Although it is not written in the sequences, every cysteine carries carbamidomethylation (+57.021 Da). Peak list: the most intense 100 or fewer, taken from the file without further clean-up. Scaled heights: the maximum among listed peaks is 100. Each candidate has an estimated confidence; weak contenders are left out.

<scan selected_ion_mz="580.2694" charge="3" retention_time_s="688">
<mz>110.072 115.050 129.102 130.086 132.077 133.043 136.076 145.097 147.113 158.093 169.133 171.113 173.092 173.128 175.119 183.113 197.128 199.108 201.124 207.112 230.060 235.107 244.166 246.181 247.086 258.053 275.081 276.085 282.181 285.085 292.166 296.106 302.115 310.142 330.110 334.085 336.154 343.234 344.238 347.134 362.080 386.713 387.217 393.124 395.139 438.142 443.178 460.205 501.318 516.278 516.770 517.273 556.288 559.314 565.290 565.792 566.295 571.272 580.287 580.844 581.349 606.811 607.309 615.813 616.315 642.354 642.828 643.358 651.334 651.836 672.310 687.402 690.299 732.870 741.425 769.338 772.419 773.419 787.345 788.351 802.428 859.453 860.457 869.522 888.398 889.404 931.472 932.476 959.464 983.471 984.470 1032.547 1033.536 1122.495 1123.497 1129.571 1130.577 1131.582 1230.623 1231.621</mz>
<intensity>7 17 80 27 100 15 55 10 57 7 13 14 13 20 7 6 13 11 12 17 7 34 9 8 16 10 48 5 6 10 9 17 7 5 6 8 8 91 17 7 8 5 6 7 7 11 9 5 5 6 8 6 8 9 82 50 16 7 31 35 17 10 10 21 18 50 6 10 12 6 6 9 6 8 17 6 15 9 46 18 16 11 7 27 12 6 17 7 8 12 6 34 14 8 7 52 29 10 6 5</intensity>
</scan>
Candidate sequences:
1) NCYATPTEDKTDPVK (0.99)
Molecular formula: C73H115N19O28S | Calculated mass: 1737.7880 Da | Intensity explained: 50% | Backbone bonds with an ion: 11 of 14 | Residues the ladder does not order: N1-C2, P6-T7, T11-D12
Peak identities: y3+ = 343.23; y10++ = 565.29; y1-H2O+ = 129.10; y1+ = 147.11; Imm-Y = 136.08; y10+ = 1129.57; y10++ M+1 = 565.79; b2+ = 275.08; y10+ M+1 = 1130.58; y1-NH3+ = 130.09; y11++ = 615.81; y11++ M+1 = 616.32; y3+ M+1 = 344.24; y8+ = 931.47; y10++ M+2 = 566.30; a2+ = 247.09; y7+ = 802.43; Imm-C(cam) = 133.04; y12++ = 651.33; b3+ = 438.14; b2-NH3+ = 258.05; y11-H2O++ = 606.81; y11-H2O++ M+1 = 607.31; y10+ M+2 = 1131.58; y6+ = 687.40; y5+ = 559.31; PTED internal = 443.18; YAT internal = 336.15; y10-H2O++ = 556.29; y13++ = 732.87; y2+ = 246.18; y8+ M+1 = 932.48; PTEDK internal = 571.27; CYA internal = 395.14; y11+ = 1230.62; y12++ M+1 = 651.84; DKTD internal = 460.21; b2+ M+1 = 276.09; y11+ M+1 = 1231.62

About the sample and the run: enzyme=trypsin. The instrument used was Orbitrap Exploris 480.